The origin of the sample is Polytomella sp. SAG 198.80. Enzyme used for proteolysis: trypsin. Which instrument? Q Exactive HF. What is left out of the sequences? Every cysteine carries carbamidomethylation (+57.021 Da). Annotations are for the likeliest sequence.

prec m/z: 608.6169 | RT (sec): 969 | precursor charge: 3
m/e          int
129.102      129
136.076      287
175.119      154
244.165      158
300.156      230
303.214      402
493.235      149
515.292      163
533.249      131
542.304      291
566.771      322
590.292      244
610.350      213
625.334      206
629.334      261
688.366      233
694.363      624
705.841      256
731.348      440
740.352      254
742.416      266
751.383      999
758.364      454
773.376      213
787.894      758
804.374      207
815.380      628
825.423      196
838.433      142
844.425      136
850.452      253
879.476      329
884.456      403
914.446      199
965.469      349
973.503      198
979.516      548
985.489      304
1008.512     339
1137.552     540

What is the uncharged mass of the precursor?
Using (m/z − 1.00728) × 3, the mass is 1822.829 Da.

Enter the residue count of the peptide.
Peptide length = 14 residues.

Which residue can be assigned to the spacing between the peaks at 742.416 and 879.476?
The residue mass of histidine (H) is 137.059, which matches the gap of 137.060.

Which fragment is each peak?
175.119	y1 +R
303.214	y2 +K
515.292	y4 +PD
629.334	y5 +N
742.416	y6 +L
879.476	y7 +H
1008.512	y8 +E
1137.552	y9 +E
705.841	y11++ +CI
136.076	imm. Y

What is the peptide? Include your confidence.
YSYCIEEHLNPDKR
Confidence in the match: high, 99%

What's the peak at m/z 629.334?
The peak at m/z 629.334 is assigned to y5, which represents the last 5 residues (NPDKR), charge 1+.

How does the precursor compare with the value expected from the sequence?
With a calculated m/z of 608.6176, the error comes to -1.1 ppm.

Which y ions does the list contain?
y1, y2, y4, y5, y6, y7, y8, y9 and y11.

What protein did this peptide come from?
Acyltransferase (PPAR00522_LOCUS7113, A0A7S0YBA9, Polytomella parva), residues 100 to 113.